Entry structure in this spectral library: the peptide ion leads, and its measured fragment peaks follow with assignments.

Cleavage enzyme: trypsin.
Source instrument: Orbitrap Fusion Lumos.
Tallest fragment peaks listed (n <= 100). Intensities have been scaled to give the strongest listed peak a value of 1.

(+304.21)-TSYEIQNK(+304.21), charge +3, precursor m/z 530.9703
898.484 | 0.08 [b(5)]
870.484 | 0.03 [a(5)]
852.482 | 0.01
806.505 | 0.02 [y(4)]
793.508 | 0.02
785.399 | 1.00 [b(4)]
784.397 | 0.04
771.473 | 0.01
767.389 | 0.01 [b(4)-H2O]
757.405 | 0.18 [a(4)]
706.475 | 0.02
704.392 | 0.03
693.421 | 0.16 [y(3)]
676.394 | 0.20 [y(3)-NH3]
675.409 | 0.03 [y(3)-H2O]
656.357 | 0.38 [b(3)]
655.356 | 0.02
638.348 | 0.06 [b(3)-H2O]
628.362 | 0.13 [a(3)]
576.333 | 0.03
565.362 | 0.47 [y(2)]
564.359 | 0.02
550.388 | 0.11
548.336 | 0.08 [y(2)-NH3]
502.330 | 0.01
493.294 | 0.31 [b(2)]
475.284 | 0.11 [b(2)-H2O]
465.298 | 0.02 [a(2)]
461.305 | 0.04
451.320 | 0.37 [y(1)]
443.223 | 0.02
434.256 | 0.02
418.298 | 0.10
406.262 | 0.09 [b(1)]
394.208 | 0.05
388.287 | 0.12
378.701 | 0.02
343.183 | 0.05
338.209 | 0.11
337.187 | 0.02
330.188 | 0.02
307.185 | 0.02
305.214 | 0.13 [whole tag]
293.113 | 0.02 [internal-YE]
286.162 | 0.04
274.187 | 0.02
268.165 | 0.02
242.150 | 0.03 [internal-IQ]
233.180 | 0.04
232.176 | 0.03
226.830 | 0.04
226.814 | 0.04
226.082 | 0.03
197.128 | 0.07
194.647 | 0.03
136.076 | 0.16 [immonium Y]
Match confidence: 99%